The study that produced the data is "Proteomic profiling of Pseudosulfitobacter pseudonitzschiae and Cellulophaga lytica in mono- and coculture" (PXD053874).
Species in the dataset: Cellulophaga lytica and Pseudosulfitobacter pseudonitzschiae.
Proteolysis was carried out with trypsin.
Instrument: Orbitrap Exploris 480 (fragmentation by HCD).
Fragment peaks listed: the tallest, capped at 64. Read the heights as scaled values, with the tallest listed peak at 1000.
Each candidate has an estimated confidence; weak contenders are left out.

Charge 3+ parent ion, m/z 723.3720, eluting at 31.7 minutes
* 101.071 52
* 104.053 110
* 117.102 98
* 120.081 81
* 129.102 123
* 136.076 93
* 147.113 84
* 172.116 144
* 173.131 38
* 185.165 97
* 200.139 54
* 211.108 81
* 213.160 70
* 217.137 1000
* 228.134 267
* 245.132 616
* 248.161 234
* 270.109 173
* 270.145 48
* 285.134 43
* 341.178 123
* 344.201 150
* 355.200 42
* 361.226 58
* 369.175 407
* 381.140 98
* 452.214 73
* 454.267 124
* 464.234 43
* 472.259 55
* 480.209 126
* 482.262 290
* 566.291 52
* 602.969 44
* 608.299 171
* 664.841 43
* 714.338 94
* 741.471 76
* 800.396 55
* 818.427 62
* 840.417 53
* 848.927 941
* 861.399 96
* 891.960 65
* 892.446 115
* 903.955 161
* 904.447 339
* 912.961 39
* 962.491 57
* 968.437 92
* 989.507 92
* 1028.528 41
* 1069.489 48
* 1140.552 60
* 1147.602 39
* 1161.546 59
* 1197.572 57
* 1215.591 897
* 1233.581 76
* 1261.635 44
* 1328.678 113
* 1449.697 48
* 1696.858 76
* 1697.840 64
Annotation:
  217.137 a2
  848.927 y15++
  1215.591 y10
  245.132 b2
  369.175 int(PGDV)
  904.447 y16-NH3++
  482.262 int(PGDVI)
  228.134 int(VQ)
  248.161 y2
  270.109 int(PGD)
  608.299 y10++
  903.955 y16-H2O++
  344.201 b3
  129.102 y1-H2O
  1328.678 y11
  104.053 immonium M
  185.165 int(IV-CO)
  861.399 y7
  714.338 y6
  136.076 immonium Y
  147.113 y1
  120.081 immonium F
  1696.858 y15
  213.160 int(IV)
  1197.572 y10-H2O
  962.491 y17++
  472.259 b4
  800.396 y14++
  200.139 int(VQ-CO)
  101.071 immonium Q
  664.841 y11++
  464.234 y4
  355.200 int(PEK)
  912.961 y16++
Peptide: MIVQPGDVIPEKFSYTDTK
Confidence: 0.99
Error: +3.3 ppm; Matched intensity: 77%; Bond coverage: 11 of 18; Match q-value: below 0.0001; Protein: tRNA uridine 5-carboxymethylaminomethyl modification enzyme MnmG (mnmG, F0RHB4); Taxon: Cellulophaga lytica; Order not fixed by the main ion series: M1-I2, G6-V8, P10-K12, S14-Y15, T16-D17